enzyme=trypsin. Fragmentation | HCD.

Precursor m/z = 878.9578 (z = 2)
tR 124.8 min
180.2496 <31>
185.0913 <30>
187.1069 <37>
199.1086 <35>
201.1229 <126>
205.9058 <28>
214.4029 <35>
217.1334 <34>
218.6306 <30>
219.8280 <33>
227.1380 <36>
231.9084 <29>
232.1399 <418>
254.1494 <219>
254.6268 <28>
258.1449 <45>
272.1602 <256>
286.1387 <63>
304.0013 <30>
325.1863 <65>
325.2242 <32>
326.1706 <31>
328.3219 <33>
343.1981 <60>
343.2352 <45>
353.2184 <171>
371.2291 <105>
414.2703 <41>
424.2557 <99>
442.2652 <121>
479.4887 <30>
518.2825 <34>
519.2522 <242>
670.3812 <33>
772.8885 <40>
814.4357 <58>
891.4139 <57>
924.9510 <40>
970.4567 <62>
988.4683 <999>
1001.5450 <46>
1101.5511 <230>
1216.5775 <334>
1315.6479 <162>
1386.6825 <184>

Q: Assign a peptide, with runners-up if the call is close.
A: AVTVAVDIPSGLDATN[+0.9840]GR - 0.99

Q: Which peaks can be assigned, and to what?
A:
  232.1399 y2
  519.2522 y5
  891.4139 y9
  988.4683 y10
  1101.5511 y11
  1216.5775 y12
  1315.6479 y13
  1386.6825 y14
  272.1602 b3
  371.2291 b4
  442.2652 b5
  970.4567 y10-H2O
  254.1494 b3-H2O
  353.2184 b4-H2O
  424.2557 b5-H2O
  343.2352 a4
  414.2703 a5
  185.0913 int PS
  201.1229 int VT
  258.1449 int SGL
  286.1387 int AVD
  326.1706 int DIP

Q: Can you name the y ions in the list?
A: y2, y5, y9, y10, y11, y12, y13 and y14.